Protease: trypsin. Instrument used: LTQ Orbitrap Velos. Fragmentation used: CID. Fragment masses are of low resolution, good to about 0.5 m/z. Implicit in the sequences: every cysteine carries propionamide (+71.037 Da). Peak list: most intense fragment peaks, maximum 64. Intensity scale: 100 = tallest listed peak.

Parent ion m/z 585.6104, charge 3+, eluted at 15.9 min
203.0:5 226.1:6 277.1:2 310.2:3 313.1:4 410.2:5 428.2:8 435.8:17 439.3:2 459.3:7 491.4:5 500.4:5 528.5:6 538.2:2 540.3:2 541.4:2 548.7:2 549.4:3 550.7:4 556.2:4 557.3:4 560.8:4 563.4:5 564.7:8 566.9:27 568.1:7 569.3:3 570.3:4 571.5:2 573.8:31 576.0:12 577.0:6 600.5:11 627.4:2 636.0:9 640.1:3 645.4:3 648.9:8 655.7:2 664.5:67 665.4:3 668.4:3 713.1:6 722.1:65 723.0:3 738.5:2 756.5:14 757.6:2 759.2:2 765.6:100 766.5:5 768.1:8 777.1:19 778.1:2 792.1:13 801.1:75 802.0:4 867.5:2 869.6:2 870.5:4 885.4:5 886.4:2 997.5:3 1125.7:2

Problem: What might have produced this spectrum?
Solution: GPASDGAAEEPKADGAKPS [0.99]

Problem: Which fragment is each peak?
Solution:
y16++	765.6
y17++	801.1
y14++	664.5
y15++	722.1
y18+++	566.9
b17++	777.1
y9++	435.8
y16-H2O++	756.5
y17-H2O++	792.1
y12++	600.5
y13++	636.0
b5	428.2
b17-H2O++	768.1
b14++	648.9
y11++	564.7
y5	459.3
b3	226.1
y2	203.0
y10++	500.4
b10	885.4
y9	870.5
y7	645.4
b7-H2O	538.2
b10 M+1	886.4

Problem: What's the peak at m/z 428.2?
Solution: m/z 428.2 is identified as b5, representing the first 5 residues (GPASD), charge 1+.

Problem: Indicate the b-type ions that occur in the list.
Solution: b3, b5, b10, b14 and b17.

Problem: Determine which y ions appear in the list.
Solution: y2, y5, y7, y9, y10, y11, y12, y13, y14, y15, y16, y17 and y18.

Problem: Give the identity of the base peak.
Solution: The peak at m/z 765.6 is assigned to y16++, which represents the last 16 residues (SDGAAEEPKADGAKPS), charge 2+.